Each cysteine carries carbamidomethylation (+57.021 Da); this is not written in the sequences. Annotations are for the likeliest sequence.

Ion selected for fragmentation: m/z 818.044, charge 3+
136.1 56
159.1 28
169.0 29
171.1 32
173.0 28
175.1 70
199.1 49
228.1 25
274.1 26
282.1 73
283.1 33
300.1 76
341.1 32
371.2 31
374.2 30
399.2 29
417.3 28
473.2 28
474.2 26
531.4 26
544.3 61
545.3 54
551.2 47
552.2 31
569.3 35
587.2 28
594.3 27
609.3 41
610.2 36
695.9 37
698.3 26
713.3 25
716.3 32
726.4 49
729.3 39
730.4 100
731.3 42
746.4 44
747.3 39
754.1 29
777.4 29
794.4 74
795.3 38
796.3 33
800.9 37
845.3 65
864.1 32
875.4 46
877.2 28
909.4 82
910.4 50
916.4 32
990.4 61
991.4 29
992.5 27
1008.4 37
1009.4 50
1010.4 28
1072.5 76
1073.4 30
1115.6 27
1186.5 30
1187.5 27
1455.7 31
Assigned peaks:
immonium Y 136.1
y1 175.1
b2-H2O 199.1
y2 274.1
b3-H2O 300.1
b4-H2O 399.2
b4 417.3
b6 587.2
y5 609.3
b7-H2O 698.3
b7 716.3
y7-NH3 777.4
y7 794.4
y7 iso1 795.3
y8 909.4
y8 iso1 910.4
y17(2+) 990.4
y9 1072.5
y9 iso1 1073.4
Likeliest peptide: DTTVGLEFAPTTFYDGQGM[Oxidation]MVR (confidence 0.50); or DTTVGLEFAPTTFYDGQGMM[Oxidation]VR (confidence 0.50)
Too few site-determining ions to place the modification firmly.
From protein: Extracellular solute-binding protein, family 3 (Tery_1998, Q113S7)
Protein positions: 114-135
Taxon: Trichodesmium erythraeum
Neutral mass: 2451.110 Da

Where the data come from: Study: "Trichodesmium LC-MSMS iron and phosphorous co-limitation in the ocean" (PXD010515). Taxonomy: Trichodesmium erythraeum IMS101. Proteins were cut into peptides with trypsin. Spectra from Orbitrap Fusion. MS2 resolution: low (0.5 m/z tolerance).